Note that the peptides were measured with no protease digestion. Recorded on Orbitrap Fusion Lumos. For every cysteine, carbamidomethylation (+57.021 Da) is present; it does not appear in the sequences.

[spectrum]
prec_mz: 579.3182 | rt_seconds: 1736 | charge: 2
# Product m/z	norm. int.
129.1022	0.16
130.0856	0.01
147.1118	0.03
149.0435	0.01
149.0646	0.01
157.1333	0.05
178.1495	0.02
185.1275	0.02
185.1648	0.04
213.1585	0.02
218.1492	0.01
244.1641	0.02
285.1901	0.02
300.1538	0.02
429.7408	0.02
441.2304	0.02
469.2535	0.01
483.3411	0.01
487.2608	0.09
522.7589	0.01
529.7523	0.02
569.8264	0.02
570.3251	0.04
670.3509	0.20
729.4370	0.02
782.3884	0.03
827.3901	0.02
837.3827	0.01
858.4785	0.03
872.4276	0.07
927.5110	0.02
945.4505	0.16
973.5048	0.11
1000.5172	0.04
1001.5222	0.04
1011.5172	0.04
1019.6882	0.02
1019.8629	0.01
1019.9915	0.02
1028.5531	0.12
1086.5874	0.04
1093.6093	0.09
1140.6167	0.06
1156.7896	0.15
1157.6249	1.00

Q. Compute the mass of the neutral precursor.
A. In daltons, 1156.622, from (m/z − 1.00728) × 2.

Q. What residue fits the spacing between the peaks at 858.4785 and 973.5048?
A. Between the peaks lies a gap of 115.0263, matching aspartate (D), for which the residue mass is 115.0269.

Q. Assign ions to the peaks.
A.
147.1118,y1 +K
218.1492,y2 +A
729.4370,y6
858.4785,y7 +E
429.7408,y7^2+
973.5048,y8 +D
487.2608,y8^2+
1086.5874,y9 +L
185.1275,b2 +AL
300.1538,b3 +D
827.3901,b7
1011.5172,b9 +LA
129.1022,y1-H2O
130.0856,y1-NH3
157.1333,a2
1157.6249,p

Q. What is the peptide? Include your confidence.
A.
1) ALDENQRLAK: 99%

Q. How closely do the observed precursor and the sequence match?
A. Calc. m/z 579.3173, error +1.6 ppm.

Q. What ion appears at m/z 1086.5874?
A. It is y9 at m/z 1086.5874: the last 9 residues (LDENQRLAK), charge 1+.